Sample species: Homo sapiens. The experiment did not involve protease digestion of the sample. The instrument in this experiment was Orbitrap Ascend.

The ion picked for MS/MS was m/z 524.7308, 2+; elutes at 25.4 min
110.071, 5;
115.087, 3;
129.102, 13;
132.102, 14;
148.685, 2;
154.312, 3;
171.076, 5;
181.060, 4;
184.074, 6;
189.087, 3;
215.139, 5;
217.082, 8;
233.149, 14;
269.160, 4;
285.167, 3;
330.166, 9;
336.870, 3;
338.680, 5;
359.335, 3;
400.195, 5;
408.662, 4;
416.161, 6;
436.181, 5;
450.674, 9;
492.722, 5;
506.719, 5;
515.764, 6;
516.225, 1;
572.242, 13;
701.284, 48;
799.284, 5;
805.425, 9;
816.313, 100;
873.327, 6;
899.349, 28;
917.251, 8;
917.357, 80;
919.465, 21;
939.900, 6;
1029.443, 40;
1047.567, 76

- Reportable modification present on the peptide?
  No, none.

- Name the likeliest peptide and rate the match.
  RQDDGEDTL
Probability: 99%
Alternatives: none in contention

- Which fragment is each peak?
  132.102 (y1), 189.087 (int DT-CO), 215.139 (y2-H2O), 217.082 (int DT), 233.149 (y2), 285.167 (b2), 330.166 (y3-H2O), 400.195 (b3), 408.662 (b7²⁺), 450.674 (b8-NH3²⁺), 572.242 (b5), 701.284 (b6), 799.284 (b7-NH3), 816.313 (b7), 899.349 (b8-H2O), 917.357 (b8)

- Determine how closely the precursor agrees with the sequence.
  Taking 524.7307 as the calculated m/z, the error equals +0.2 ppm.